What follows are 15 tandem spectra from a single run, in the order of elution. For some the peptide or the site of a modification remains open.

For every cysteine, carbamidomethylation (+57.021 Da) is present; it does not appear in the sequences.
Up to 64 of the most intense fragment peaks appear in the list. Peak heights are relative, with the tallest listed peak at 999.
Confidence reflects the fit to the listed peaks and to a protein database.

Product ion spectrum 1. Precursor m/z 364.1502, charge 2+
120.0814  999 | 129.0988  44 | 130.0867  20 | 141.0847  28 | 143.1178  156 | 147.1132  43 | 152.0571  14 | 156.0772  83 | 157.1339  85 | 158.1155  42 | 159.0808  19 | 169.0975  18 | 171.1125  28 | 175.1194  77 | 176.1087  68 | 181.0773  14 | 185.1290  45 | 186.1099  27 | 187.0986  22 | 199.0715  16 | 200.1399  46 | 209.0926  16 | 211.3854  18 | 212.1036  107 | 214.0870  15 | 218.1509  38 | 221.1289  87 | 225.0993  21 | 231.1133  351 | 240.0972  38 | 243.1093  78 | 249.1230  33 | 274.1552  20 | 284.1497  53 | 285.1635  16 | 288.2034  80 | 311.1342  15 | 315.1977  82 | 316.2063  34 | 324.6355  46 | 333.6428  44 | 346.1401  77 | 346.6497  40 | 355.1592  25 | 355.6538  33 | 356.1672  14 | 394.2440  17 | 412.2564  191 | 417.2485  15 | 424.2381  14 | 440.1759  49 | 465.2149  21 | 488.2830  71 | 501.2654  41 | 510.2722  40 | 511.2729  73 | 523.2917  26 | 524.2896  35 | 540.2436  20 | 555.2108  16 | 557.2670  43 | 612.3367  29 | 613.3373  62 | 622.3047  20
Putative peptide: no peptide assigned

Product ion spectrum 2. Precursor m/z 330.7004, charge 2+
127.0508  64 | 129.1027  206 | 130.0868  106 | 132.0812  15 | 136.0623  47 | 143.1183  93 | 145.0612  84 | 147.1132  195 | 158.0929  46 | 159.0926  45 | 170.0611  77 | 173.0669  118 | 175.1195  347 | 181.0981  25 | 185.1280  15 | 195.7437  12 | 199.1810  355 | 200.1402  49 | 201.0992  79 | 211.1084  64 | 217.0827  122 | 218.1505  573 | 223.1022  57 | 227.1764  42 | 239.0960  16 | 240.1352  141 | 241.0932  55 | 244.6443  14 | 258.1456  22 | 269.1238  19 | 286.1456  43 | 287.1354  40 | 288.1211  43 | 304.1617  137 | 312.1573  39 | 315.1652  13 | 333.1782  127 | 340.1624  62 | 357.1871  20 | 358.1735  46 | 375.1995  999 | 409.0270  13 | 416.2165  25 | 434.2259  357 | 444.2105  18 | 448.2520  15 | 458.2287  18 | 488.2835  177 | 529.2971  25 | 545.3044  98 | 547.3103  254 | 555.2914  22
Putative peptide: not identified

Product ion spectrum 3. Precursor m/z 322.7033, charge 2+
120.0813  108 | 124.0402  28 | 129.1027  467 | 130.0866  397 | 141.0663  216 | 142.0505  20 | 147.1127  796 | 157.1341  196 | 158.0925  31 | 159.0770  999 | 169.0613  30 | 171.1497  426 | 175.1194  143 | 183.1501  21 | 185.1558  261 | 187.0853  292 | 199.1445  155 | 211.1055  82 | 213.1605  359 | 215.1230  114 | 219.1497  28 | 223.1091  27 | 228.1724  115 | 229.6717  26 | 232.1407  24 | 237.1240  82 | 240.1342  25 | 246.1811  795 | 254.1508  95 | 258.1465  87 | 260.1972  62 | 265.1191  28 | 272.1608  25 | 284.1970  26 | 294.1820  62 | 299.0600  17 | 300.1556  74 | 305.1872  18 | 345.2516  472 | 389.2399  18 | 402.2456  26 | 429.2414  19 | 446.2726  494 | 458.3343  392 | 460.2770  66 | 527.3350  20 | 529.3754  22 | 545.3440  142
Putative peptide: IAASLLG
Estimated probability: 50%
Fragment annotation: 389.2399: y4, 460.2770: y5, 284.1970: y3-H2O, 157.1341: a2, 228.1724: a3

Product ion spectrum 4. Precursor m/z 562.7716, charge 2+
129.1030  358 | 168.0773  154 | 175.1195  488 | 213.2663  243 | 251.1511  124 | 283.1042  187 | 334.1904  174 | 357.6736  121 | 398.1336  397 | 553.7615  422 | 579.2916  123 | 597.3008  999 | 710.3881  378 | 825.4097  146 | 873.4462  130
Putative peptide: QGNDIGTTYR
Estimated probability: 90%
Fragment annotation: 175.1195: y1, 597.3008: y5, 710.3881: y6, 825.4097: y7, 579.2916: y5-H2O, 168.0773: b2-H2O, 283.1042: b3-NH3, 398.1336: b4-NH3, 553.7615: p-H2O++

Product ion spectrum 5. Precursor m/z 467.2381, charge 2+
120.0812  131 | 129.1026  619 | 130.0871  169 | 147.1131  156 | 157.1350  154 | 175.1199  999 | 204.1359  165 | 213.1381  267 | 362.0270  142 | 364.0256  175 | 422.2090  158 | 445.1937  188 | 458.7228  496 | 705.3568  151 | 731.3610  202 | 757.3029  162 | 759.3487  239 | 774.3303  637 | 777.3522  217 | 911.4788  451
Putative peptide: unknown

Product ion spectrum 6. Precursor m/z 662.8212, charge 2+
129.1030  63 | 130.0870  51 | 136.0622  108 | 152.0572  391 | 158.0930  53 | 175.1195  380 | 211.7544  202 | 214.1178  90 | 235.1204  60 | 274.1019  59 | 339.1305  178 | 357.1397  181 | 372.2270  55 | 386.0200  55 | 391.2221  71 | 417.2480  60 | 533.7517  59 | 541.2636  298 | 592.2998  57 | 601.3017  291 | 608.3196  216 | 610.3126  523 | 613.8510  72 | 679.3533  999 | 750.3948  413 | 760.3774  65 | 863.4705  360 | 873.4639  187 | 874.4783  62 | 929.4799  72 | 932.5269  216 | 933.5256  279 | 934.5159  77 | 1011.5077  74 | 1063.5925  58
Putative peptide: unidentified

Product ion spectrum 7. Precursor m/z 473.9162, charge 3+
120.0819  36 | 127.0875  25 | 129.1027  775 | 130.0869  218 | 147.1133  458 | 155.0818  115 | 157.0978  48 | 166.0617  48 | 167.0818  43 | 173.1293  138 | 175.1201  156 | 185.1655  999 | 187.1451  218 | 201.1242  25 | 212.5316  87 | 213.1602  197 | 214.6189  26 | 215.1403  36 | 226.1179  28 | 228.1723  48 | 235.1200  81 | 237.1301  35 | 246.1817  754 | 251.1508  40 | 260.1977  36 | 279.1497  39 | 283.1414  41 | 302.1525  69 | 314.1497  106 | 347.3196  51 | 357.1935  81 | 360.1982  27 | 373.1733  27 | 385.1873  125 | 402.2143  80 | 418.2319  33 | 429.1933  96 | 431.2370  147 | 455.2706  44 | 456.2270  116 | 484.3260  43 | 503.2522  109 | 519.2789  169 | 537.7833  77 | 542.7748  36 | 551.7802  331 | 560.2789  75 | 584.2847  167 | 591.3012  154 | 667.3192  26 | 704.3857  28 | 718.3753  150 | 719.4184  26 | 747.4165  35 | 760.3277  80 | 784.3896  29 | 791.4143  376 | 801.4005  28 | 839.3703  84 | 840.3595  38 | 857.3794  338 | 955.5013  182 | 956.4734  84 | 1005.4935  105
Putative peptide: unidentified
Several fragments fit a peptide of similar m/z: TLIHPGQIEAANR, charge 3, m/z 473.93; its peaks: 175.1201: y1, 215.1403: b2, 360.1982: y3, 431.2370: y4, 560.2789: y5, 747.4165: b7, 955.5013: y9

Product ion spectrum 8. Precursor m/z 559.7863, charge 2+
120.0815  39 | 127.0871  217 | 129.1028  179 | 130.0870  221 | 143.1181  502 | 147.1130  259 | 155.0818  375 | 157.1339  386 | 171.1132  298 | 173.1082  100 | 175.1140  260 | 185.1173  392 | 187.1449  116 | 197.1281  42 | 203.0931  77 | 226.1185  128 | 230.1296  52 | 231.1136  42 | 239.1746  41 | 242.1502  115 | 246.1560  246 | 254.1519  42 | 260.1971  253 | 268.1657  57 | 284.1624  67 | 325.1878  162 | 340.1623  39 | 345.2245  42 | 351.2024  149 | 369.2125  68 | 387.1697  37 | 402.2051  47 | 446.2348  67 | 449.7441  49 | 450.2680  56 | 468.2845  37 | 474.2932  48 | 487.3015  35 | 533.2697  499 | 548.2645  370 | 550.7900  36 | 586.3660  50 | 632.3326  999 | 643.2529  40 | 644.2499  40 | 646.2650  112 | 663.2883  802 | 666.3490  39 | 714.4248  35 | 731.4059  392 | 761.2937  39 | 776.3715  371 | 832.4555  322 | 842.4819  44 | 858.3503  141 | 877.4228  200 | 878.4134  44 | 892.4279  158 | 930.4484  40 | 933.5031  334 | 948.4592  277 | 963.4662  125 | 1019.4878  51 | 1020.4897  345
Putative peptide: unknown

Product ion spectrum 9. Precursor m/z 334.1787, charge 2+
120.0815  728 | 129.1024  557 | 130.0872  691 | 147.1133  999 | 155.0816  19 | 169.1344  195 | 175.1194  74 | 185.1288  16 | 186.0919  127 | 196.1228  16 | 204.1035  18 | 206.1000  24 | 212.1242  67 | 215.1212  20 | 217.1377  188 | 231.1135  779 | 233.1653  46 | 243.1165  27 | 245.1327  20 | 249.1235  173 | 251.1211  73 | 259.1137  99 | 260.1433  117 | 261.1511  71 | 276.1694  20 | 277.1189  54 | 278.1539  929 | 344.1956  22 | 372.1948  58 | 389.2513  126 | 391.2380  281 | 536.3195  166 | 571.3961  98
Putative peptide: not identified

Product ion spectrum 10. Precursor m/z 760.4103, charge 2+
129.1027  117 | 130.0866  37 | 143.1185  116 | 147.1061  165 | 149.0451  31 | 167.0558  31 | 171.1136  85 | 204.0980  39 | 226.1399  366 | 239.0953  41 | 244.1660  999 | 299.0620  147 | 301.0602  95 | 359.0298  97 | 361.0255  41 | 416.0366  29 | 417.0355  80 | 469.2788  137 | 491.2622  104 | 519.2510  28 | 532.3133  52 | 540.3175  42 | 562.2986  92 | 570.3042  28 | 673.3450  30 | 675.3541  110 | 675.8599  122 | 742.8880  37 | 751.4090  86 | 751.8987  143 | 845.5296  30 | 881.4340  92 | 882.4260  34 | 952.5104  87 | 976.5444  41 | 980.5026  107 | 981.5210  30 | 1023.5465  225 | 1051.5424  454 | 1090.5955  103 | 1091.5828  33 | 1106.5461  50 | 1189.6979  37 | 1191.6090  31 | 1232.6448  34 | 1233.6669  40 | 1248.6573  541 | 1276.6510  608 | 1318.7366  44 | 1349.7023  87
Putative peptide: unidentified

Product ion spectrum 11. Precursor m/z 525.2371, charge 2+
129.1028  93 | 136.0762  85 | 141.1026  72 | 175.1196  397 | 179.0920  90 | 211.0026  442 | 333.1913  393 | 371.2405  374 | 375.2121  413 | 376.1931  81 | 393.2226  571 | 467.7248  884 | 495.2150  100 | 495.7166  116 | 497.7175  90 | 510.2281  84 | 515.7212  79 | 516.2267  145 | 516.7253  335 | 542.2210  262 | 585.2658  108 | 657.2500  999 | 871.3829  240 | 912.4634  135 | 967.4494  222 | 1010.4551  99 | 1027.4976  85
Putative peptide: not identified

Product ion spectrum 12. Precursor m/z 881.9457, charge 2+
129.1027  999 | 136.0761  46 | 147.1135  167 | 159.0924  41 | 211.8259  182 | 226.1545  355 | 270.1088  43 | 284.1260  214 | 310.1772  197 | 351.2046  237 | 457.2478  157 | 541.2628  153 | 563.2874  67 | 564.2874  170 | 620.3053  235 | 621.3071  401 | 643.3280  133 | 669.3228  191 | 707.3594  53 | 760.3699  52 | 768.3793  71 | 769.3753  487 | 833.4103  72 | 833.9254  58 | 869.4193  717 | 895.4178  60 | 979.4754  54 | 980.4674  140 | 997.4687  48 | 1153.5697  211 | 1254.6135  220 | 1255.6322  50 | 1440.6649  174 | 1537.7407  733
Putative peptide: unidentified

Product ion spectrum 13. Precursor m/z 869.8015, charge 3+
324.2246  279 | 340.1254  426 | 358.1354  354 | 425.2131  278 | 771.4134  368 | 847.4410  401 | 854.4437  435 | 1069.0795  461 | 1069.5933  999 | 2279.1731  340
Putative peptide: ENNIPIIVYSIHENGGLADILQGK
Estimated probability: 60%
Fragment annotation: 1069.0795: y20++, 358.1354: b3, 847.4410: b15++, 340.1254: b3-H2O

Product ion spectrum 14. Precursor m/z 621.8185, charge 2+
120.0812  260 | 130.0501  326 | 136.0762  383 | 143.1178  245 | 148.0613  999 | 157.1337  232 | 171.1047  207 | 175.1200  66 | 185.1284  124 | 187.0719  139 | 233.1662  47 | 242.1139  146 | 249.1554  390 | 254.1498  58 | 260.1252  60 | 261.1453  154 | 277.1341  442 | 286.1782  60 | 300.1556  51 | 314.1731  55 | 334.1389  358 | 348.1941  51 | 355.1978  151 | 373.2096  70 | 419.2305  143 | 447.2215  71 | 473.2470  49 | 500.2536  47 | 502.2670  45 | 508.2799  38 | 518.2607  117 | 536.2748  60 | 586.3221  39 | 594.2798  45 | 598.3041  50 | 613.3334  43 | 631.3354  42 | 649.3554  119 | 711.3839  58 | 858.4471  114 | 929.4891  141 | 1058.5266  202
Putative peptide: YLSTALFEGLE
Estimated probability: 80%
Fragment annotation: 148.0613: y1, 261.1453: y2, 594.2798: y5, 536.2748: b5, 649.3554: b6, 130.0501: y1-H2O, 300.1556: y3-H2O, 447.2215: b4-H2O, 518.2607: b5-H2O, 508.2799: a5, 187.0719: internal EG, 242.1139: internal STA-H2O, 260.1252: internal STA, 286.1782: internal TAL, 334.1389: internal FEG, 373.2096: internal LSTA, 120.0812: immonium F, 136.0762: immonium Y
Probable co-eluting peptide: AIEAFLFFER, charge 2, m/z 621.83; its peaks: 175.1200: y1, 185.1284: b2, 314.1731: b3, 598.3041: y4, 711.3839: y5, 929.4891: y7

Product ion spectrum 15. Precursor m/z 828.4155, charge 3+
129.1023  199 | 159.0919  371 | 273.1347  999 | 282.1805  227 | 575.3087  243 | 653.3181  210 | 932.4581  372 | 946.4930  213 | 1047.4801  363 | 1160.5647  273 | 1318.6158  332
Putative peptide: NWPIAANGELVSALDGNWAEVEK
Estimated probability: 60%
Fragment annotation: 575.3087: y5, 932.4581: y8, 1047.4801: y9, 1160.5647: y10, 1318.6158: y12, 129.1023: y1-H2O, 273.1347: a2, 282.1805: internal PIA, 159.0919: immonium W

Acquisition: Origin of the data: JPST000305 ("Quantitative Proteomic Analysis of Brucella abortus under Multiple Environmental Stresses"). Derived from Brucella abortus. Sample details: strain: 104-M; material: cells. Cleavage enzyme: trypsin. The peptides were measured on Q Exactive.